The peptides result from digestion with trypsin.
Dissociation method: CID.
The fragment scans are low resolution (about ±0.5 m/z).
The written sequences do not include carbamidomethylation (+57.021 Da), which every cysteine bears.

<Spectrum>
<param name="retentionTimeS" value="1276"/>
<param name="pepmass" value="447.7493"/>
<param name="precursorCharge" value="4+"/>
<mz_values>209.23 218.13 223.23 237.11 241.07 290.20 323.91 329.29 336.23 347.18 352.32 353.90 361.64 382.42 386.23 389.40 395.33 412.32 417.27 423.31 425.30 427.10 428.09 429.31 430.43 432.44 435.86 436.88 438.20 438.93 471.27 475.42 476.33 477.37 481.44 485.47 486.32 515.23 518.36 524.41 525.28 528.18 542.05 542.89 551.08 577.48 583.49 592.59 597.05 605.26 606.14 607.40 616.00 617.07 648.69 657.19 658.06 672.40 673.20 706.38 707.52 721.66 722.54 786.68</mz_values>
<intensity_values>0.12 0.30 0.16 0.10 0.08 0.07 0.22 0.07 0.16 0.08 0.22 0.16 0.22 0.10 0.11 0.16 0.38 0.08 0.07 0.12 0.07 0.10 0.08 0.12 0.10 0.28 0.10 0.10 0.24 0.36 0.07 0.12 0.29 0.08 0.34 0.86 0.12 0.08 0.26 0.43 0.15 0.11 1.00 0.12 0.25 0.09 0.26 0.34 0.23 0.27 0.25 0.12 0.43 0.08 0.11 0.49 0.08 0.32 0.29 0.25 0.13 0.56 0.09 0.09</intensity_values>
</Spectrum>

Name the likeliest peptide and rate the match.
HVAHLARLAITEEEAK
Estimated confidence: firm

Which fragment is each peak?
[(218.13, "y2+"), (347.18, "y3+"), (476.33, "y4+"), (605.26, "y5+"), (706.38, "y6+"), (616.00, "y11++"), (672.40, "y12++"), (237.11, "b2+"), (223.23, "b4++"), (485.47, "b9++"), (542.05, "b10++"), (592.59, "b11++"), (395.33, "b11+++"), (657.19, "b12++"), (721.66, "b13++"), (481.44, "b13+++"), (524.41, "b14+++"), (329.29, "y3-H2O+"), (290.20, "b3-H2O+"), (209.23, "a2+"), (417.27, "a4+"), (477.37, "y4+ isotope"), (707.52, "y6+ isotope")]